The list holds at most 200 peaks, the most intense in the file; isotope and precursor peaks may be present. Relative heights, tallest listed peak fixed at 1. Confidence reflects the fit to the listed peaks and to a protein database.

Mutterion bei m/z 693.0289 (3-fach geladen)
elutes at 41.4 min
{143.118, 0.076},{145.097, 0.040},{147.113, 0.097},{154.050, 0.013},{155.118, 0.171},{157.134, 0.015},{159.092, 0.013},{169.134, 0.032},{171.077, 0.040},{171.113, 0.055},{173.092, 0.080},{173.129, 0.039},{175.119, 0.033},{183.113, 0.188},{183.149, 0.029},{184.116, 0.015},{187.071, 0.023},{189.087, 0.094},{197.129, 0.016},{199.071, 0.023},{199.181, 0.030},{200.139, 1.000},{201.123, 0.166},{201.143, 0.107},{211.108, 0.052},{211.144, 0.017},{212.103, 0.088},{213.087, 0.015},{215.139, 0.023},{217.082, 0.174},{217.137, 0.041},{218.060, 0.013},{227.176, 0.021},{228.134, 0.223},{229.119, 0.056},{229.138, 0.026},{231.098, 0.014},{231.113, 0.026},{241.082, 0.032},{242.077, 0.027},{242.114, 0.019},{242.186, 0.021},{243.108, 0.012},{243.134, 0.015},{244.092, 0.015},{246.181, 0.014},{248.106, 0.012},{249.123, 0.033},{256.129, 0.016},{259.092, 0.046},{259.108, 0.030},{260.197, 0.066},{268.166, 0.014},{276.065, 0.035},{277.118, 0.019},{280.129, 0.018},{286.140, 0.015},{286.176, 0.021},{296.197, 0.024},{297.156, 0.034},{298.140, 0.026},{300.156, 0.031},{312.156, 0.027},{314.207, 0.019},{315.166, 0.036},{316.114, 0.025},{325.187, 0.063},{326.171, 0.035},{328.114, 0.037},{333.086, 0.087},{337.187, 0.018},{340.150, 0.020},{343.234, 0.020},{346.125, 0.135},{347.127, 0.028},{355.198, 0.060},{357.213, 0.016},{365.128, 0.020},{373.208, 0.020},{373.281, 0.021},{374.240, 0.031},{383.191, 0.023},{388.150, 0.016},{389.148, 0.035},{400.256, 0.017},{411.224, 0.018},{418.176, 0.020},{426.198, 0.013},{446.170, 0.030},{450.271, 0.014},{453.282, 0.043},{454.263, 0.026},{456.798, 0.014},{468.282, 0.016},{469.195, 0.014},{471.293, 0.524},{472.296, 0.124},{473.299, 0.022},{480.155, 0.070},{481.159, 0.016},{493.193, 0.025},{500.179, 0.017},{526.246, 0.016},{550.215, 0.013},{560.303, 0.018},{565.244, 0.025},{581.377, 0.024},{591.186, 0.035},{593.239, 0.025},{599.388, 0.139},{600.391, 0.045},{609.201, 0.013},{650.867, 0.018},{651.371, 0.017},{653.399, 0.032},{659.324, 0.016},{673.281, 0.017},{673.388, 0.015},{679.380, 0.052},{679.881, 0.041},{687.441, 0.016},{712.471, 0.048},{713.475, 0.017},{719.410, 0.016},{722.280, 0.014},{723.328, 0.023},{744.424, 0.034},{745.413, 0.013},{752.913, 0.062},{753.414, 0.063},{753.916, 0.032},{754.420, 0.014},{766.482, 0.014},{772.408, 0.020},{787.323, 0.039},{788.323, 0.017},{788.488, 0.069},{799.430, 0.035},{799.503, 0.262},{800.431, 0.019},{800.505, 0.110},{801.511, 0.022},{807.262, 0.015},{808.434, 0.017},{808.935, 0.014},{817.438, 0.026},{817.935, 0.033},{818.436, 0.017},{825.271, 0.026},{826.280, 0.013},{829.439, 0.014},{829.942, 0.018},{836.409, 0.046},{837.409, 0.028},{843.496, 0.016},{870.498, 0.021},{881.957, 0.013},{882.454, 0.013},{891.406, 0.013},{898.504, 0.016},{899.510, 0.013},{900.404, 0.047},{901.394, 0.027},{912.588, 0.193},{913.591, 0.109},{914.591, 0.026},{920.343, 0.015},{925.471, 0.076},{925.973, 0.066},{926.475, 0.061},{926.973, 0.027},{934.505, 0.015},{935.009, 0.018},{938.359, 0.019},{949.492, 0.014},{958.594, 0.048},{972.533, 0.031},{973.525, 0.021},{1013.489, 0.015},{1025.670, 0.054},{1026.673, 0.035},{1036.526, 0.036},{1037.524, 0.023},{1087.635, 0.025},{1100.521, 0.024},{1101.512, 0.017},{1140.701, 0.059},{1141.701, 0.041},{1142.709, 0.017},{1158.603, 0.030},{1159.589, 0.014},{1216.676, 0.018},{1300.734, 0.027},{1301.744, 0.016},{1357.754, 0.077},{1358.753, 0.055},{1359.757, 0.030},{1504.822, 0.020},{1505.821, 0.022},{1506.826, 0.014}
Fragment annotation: a2 (200.139); y4 (471.293); y7 (799.503); b2 (228.134); y8 (912.588); internal IS-H2O (183.113); internal SE (217.082); internal IS (201.123); y5 (599.388); internal SEE (346.125); y4 iso1 (472.296); y7 iso1 (800.505); y8 iso1 (913.591); a2 iso1 (201.143); y1 (147.113); internal SE-CO (189.087); internal PN (212.103); internal GC[Carbamidomethyl]D (333.086); y12 (1357.754); y16++ (925.471); internal FGC[Carbamidomethyl]D (480.155); y16++ iso1 (925.973); y2 (260.197); internal PNI (325.187); y13++ iso1 (753.414); y13++ (752.913); y16++ iso2 (926.475); y10 (1140.701); internal DI (229.119); y12 iso1 (1358.753); y9 (1025.670); b2-NH3 (211.108); y12++ (679.380); y6 (712.471); internal EE (259.092); y5 iso1 (600.391); y4-H2O (453.282); y12++ iso1 (679.881); y10 iso1 (1141.701); internal IS-CO (173.129); internal SEE-H2O (328.114); b3 (315.166); internal C[Carbamidomethyl]DI (389.148); internal C[Carbamidomethyl]D (276.065); y9 iso1 (1026.673); b3-H2O (297.156); y14++ iso1 (817.935); internal EF-CO (249.123); y13++ iso2 (753.916); internal EE-H2O (241.082); y3 (374.240); internal II-CO (199.181); internal GC[Carbamidomethyl]DI (446.170); y12 iso2 (1359.757); internal EF-H2O (259.108); internal SEE iso1 (347.127); y16++ iso3 (926.973); y11 (1300.734); y14++ (817.438); y8 iso2 (914.591); y4-NH3 (454.263); b2 iso1 (229.138); b3-NH3 (298.140); internal SEEF (493.193); internal IIS-H2O (296.197); internal SE-H2O (199.071); y4 iso2 (473.299); y7 iso2 (801.511); y13 iso1 (1505.821); internal II (227.176); y2-H2O (242.186); internal FGC[Carbamidomethyl] (365.128); y13 (1504.822); internal IIS (314.207); internal EF (277.118); y11++ (650.867); y6 iso1 (713.475); y7++ (400.256); y11++ iso1 (651.371); y14++ iso2 (818.436); y14-H2O++ (808.434); y10 iso2 (1142.709); internal FGC[Carbamidomethyl]D iso1 (481.159); y11 iso1 (1301.744); y3-NH3 (357.213); b8-NH3 (920.343); internal IS-H2O iso1 (184.116); y8++ (456.798); y13++ iso3 (754.420); internal EE-CO (231.098); y14-H2O++ iso1 (808.935); y13 iso2 (1506.826); b4-H2O (426.198); y15++ iso1 (882.454); y15++ (881.957); internal GC[Carbamidomethyl] (218.060)
Putative peptide: NISEEFGC[Carbamidomethyl]DIISLKPNIK
Posterior probability: 0.99
Modified residues: carbamidomethylation on C8; Calculated mass: 2076.0561 Da; Error: +4.2 ppm; Matched intensity: 71%; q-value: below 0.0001; Source protein: Putative outer membrane protein (VSAL_I0165, B6EPC2); Protein positions: 109-126; Neutral mass: 2076.065 Da; Residues whose order the peaks leave open: N1-I2

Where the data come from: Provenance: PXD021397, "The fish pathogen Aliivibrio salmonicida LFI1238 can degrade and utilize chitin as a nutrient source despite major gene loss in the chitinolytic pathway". Biological source: Aliivibrio salmonicida LFI1238. Experimental condition: strain: LFI1238; medium: minimal medium with 1% beta-chitin as sole carbon source; time: mid-exponential phase. Enzyme used for proteolysis: trypsin. Data were collected with HCD fragmentation on Q Exactive.